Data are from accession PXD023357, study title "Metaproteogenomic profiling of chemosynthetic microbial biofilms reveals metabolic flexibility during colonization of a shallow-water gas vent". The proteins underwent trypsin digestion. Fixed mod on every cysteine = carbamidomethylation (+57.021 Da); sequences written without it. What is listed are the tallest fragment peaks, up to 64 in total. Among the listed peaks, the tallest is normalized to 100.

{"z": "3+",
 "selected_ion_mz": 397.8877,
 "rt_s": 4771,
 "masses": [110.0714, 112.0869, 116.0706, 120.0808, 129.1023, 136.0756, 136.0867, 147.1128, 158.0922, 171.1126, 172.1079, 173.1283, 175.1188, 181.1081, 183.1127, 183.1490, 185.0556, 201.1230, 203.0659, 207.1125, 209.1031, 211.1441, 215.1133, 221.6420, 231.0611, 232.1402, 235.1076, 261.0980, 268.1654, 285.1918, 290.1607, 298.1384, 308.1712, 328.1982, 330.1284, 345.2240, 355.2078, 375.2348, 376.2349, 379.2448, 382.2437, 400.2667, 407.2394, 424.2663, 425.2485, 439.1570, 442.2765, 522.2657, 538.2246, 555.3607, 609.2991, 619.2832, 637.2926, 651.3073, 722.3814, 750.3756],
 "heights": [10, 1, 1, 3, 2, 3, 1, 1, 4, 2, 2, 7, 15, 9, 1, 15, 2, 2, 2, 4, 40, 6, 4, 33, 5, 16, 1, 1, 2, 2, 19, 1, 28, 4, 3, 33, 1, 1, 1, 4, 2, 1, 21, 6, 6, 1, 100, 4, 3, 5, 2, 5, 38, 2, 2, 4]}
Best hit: HAVVN[+0.9840]DLPLGR
Conf.: 0.99
Formula: C52H86N16O16
Theoretical neutral mass: 1190.6408 Da
Share of listed intensity explained: 90%
Precursor neutral mass: 1190.641 Da
Assignments: H immonium (110.0714), R-NH3 immonium (112.0869), y1-NH3 (158.0922), internal AV (171.1126), y1 (175.1188), a2 (181.1081), internal LP-CO (183.1490), internal N[+0.9840]D-CO (203.0659), b2 (209.1031), internal LP (211.1441), y2-NH3 (215.1133), y4(2+) (221.6420), internal N[+0.9840]D (231.0611), y2 (232.1402), internal PLG (268.1654), b3-H2O (290.1607), b3 (308.1712), y3-NH3 (328.1982), internal VN[+0.9840]D (330.1284), y3 (345.2240), a4 (379.2448), b4 (407.2394), y4-H2O (424.2663), y4-NH3 (425.2485), y4 (442.2765), b5 (522.2657), y5 (555.3607), a6 (609.2991), b6-H2O (619.2832), b6 (637.2926), a7 (722.3814), b7 (750.3756)